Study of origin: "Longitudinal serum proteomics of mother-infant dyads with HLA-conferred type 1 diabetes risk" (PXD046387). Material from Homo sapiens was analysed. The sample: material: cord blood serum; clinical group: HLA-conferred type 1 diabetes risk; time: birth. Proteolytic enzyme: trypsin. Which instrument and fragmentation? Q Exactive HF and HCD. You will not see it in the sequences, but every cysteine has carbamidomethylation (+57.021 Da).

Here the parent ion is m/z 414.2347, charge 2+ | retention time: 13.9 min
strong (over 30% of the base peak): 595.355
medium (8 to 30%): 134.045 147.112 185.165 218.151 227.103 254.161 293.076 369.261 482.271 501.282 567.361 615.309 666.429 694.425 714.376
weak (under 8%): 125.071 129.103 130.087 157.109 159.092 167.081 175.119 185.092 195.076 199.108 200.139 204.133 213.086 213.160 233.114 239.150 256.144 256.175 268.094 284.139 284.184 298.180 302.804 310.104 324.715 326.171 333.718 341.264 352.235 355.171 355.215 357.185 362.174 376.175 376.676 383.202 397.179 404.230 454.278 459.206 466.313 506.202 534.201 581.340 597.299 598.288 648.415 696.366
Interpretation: LVRPEVD (prob. 0.99)
PTMs: none; Formula: C36H62N10O12; Calculated mass: 826.4549 Da; Mass error: -0.0 ppm; Explained intensity: 67%; Precursor neutral mass: 826.455 Da; Termini: one end was not made by the enzyme; Order not shown by the fragments: none
Fragment matches:
mz,ion
134.045,y1+
185.165,a2+
199.108,internal-PE-CO
213.160,b2+
227.103,internal-PE
233.114,y2+
254.161,internal-RP
256.175,internal-VR
298.180,b5++
326.171,internal-PEV
341.264,a3+
352.235,b3-NH3+
369.261,b3+
383.202,internal-RPE
459.206,y4+
466.313,b4+
482.271,internal-VRPE
567.361,a5+
595.355,b5+
597.299,y5-H2O+
598.288,y5-NH3+
615.309,y5+
666.429,a6+
694.425,b6+
696.366,y6-H2O+
714.376,y6+